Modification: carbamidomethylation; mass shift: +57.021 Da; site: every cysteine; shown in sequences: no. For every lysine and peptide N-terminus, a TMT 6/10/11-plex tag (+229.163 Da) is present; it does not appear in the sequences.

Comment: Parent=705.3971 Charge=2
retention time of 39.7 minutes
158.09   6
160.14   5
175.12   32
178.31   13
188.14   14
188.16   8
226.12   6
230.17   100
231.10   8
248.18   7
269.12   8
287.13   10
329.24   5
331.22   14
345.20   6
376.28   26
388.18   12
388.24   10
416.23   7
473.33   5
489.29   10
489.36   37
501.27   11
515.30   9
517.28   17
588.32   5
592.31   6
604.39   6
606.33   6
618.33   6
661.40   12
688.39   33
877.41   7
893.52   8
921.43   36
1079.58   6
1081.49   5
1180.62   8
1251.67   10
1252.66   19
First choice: TGETSTDLK, 0.99
Modified residues: only the fixed ones | Chemical formula: C54[13C]8H106N12[15N]2O22 | Monoisotopic mass: 1408.7815 Da | Error: -1.3 ppm | Cleavages seen: 7 of 8 | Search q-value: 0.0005 | Precursor neutral mass: 1408.780 Da | Specificity: one end was not made by the enzyme | Residues the ladder does not order: S5-T6
Labelled peaks:
158.09   6 n/a
160.14   5 n/a
175.12   32 n/a
178.31   13 n/a
188.14   14 n/a
188.16   8 n/a
226.12   6 n/a
230.17   100 tag ion
231.10   8 n/a
248.18   7 n/a
269.12   8 n/a
287.13   10 n/a
329.24   5 n/a
331.22   14 b1
345.20   6 n/a
376.28   26 y1
388.18   12 n/a
388.24   10 b2
416.23   7 n/a
473.33   5 n/a
489.29   10 a3
489.36   37 y2
501.27   11 n/a
515.30   9 n/a
517.28   17 b3
588.32   5 n/a
592.31   6 n/a
604.39   6 y3
606.33   6 n/a
618.33   6 b4
661.40   12 n/a
688.39   33 n/a
877.41   7 n/a
893.52   8 y6
921.43   36 b7
1079.58   6 y8
1081.49   5 n/a
1180.62   8 n/a
1251.67   10 n/a
1252.66   19 n/a

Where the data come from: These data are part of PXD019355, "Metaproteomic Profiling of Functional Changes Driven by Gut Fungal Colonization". This sample is of Mus musculus origin. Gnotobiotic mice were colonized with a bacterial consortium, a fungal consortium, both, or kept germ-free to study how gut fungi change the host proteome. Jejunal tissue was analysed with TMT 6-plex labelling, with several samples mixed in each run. Conditions of this sample: material: jejunal tissue. Proteins were proteolysed with trypsin. Which instrument and fragmentation? Orbitrap Fusion Lumos and HCD.